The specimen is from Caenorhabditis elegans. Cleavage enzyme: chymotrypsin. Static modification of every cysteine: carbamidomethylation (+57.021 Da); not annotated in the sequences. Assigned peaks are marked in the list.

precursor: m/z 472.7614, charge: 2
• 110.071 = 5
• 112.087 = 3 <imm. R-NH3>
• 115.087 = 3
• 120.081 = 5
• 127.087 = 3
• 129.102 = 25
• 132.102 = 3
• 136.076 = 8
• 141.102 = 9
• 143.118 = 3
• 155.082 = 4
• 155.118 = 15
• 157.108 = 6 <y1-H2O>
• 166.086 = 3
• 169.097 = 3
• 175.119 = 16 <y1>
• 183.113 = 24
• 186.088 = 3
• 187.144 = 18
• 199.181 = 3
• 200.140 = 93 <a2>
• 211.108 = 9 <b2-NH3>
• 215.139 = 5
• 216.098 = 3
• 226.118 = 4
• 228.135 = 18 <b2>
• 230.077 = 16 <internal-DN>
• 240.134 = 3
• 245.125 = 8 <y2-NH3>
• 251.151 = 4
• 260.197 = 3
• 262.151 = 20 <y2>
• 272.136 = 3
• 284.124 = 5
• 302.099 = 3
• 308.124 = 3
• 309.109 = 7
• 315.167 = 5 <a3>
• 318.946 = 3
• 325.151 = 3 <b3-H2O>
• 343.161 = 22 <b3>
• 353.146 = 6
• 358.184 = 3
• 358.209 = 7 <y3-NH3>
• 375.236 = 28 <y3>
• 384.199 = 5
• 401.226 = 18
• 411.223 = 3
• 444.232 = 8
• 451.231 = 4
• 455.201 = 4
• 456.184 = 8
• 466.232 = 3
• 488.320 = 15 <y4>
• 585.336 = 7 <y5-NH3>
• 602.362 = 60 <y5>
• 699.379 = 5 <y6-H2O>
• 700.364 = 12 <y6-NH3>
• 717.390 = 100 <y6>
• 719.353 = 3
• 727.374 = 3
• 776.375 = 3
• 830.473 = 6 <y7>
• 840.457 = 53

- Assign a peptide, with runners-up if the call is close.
  NLDNIISR
How sure: confident
Also possible: none found

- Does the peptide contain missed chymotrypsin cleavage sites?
  Yes, 1: after L2.

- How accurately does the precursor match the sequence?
  m/z (calc) = 472.7616; error = -0.5 ppm.